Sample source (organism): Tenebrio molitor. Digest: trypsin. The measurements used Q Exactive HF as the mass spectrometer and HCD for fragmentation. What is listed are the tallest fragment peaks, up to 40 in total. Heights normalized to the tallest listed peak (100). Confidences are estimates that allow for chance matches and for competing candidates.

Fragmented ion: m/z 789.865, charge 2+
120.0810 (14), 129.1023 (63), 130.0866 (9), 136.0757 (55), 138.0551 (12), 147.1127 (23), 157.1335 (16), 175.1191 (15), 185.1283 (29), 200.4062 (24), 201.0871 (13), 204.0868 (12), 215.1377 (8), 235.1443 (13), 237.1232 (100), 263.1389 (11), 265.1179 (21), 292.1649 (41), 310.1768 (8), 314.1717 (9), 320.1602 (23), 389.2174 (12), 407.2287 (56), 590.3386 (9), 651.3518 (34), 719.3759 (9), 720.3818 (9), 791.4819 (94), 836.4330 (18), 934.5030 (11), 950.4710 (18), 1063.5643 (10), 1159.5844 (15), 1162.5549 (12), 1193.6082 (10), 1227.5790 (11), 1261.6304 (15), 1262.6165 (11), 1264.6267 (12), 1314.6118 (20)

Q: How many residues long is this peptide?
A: Number of residues: 15.

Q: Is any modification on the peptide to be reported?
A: No, none to report.

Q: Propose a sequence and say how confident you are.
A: TYSGGYNGGAPFPYK - high

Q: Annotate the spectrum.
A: y1 at 147.1127, y2 at 310.1768, y3 at 407.2287, y5 at 651.3518, y8 at 836.4330, y9 at 950.4710, y12 at 1227.5790, y13 at 1314.6118, b2 at 265.1179, y1-H2O at 129.1023, y1-NH3 at 130.0866, y2-H2O at 292.1649, y3-H2O at 389.2174, a2 at 237.1232, immonium F at 120.0810, immonium Y at 136.0757